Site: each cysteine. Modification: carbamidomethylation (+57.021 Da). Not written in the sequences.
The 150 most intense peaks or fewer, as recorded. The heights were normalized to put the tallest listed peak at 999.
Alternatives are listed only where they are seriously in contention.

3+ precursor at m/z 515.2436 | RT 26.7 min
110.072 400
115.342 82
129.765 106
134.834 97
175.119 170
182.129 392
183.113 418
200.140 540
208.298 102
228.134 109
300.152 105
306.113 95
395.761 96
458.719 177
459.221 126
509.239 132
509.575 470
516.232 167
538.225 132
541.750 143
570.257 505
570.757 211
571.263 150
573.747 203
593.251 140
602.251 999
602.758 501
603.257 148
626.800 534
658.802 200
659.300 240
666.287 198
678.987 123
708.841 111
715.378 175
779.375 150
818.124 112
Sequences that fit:
1) QVLGN[Deamidated]DHLM[Oxidation]SQER: 0.95
Modified residues: deamidation on N5 and oxidation on M9 | Molecular formula: C62H102N20O24S | Calculated mass: 1542.7097 Da | Error: -0.4 ppm | Explained intensity: 63% | Protein match: Phycobilisome 32.1 kDa linker polypeptide, phycocyanin-associated, rod 2 (cpcC2, P73204) | Location: 42-54 | Taxon: Synechocystis sp. | Neutral mass: 1542.709 Da | Order not fixed by the main ion series: Q1-V2, N5-D6, M9-E12
Explained peaks: 110.072: H immonium; 175.119: y(1); 200.140: a(2); 228.134: b(2); 458.719: y(7) 2+; 459.221: y(7) 2+ 13C; 509.239: precursor-H2O 3+; 541.750: y(9)-CH4SO 2+; 570.257: y(10)-CH4SO 2+; 570.757: y(10)-CH4SO 2+ 13C; 571.263: y(10)-CH4SO 2+ 13C2; 573.747: y(9) 2+; 593.251: y(10)-H2O 2+; 602.251: y(10) 2+; 626.800: y(11)-CH4SO 2+; 658.802: y(11) 2+; 659.300: y(11) 2+ 13C; 666.287: y(5); 715.378: y(6)-CH4SO; 779.375: y(6)

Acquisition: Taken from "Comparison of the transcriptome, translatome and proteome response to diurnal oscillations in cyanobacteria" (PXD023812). Organism: Synechocystis sp. PCC 6803 substr. GT-I. Recorded for this sample: strain: PCC 6803 substrain GT-I; material: cells; medium: BG-11; setting: turbidostat photobioreactor, artificial day-night light regime, 7% CO2. The proteins had been digested by trypsin. Acquired on Q Exactive HF with HCD.